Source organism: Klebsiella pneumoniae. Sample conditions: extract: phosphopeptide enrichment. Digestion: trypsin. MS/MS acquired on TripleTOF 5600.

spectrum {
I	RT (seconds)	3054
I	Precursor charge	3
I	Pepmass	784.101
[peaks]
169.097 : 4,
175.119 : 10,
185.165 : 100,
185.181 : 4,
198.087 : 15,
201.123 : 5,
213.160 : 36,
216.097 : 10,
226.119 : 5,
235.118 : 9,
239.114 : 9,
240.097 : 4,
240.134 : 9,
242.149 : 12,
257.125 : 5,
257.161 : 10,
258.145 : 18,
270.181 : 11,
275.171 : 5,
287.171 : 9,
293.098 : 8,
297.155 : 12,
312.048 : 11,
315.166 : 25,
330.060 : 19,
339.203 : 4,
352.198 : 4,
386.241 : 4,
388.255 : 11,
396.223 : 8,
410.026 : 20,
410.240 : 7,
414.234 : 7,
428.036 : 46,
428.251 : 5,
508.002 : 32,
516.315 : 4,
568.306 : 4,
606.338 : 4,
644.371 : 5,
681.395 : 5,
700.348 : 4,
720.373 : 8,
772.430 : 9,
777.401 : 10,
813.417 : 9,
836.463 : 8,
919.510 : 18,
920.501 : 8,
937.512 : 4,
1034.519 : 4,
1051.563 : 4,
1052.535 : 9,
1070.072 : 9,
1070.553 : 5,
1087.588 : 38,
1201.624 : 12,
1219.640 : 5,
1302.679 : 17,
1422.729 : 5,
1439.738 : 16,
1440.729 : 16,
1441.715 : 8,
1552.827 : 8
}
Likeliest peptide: IVGSAVVATLHTNPAFQQQLQK
Confidence in the match: 99%
Formula: C105H172N30O31
Theoretical neutral mass: 2349.2805 Da
Explained intensity: 54%
Precursor neutral mass: 2349.281 Da
Residues whose order the peaks leave open: I1-V2, S4-A5, V6-T9, P14-F16, Q21-K22
Labelled peaks:
m/z 169.097: internal-PA
m/z 185.165: a2
m/z 198.087: internal-TN-H2O
m/z 213.160: b2
m/z 216.097: internal-TN
m/z 239.114: internal-HT
m/z 242.149: internal-QL
m/z 257.125: internal-QQ
m/z 257.161: y2-H2O
m/z 258.145: y2-NH3
m/z 270.181: b3
m/z 275.171: y2
m/z 315.166: internal-VGSA
m/z 339.203: b4-H2O
m/z 352.198: internal-TLH
m/z 388.255: y3
m/z 410.240: b5-H2O
m/z 428.251: b5
m/z 516.315: y4
m/z 644.371: y5
m/z 720.373: y12 2+
m/z 772.430: y6
m/z 1070.553: y9-NH3
m/z 1087.588: y9
m/z 1201.624: y10
m/z 1302.679: y11
m/z 1439.738: y12
m/z 1552.827: y13